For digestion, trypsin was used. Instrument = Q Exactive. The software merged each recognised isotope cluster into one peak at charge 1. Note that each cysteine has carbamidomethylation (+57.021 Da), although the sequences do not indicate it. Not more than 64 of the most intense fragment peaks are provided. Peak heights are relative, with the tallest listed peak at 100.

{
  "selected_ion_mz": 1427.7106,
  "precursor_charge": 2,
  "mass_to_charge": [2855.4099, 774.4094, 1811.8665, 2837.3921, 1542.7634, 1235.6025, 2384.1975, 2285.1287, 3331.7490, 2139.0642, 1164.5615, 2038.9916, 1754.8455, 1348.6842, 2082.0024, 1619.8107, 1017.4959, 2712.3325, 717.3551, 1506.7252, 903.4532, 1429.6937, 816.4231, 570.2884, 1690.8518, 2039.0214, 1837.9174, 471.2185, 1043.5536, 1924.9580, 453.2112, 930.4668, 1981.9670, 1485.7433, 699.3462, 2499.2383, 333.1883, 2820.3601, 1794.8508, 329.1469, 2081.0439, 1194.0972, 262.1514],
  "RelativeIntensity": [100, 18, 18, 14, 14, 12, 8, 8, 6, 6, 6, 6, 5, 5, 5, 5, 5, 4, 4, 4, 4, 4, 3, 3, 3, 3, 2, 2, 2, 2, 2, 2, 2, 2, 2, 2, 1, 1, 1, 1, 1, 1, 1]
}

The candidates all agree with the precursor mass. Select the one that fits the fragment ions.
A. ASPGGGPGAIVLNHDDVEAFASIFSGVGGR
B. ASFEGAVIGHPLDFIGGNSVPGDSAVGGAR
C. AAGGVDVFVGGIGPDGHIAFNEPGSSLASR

Option C.

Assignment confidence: secure, 99%
Assignments:
* 774.4094 = y8
* 1811.8665 = y18
* 1542.7634 = y15
* 1235.6025 = y12
* 2384.1975 = y24
* 2285.1287 = y23
* 1164.5615 = y11
* 2038.9916 = y21
* 1754.8455 = y17
* 1348.6842 = y13
* 1619.8107 = b18
* 1017.4959 = y10
* 2712.3325 = y28
* 717.3551 = b8
* 1506.7252 = b17
* 903.4532 = y9
* 816.4231 = b9
* 570.2884 = b7
* 1690.8518 = b19
* 1837.9174 = b20
* 471.2185 = b6
* 1043.5536 = b12
* 1924.9580 = y19
* 453.2112 = b6-18
* 930.4668 = b11
* 1981.9670 = y20
* 1485.7433 = y14
* 699.3462 = b8-18
* 2499.2383 = y25
* 333.1883 = y3
* 1794.8508 = y18-17
* 329.1469 = internal GGVD
* 262.1514 = y2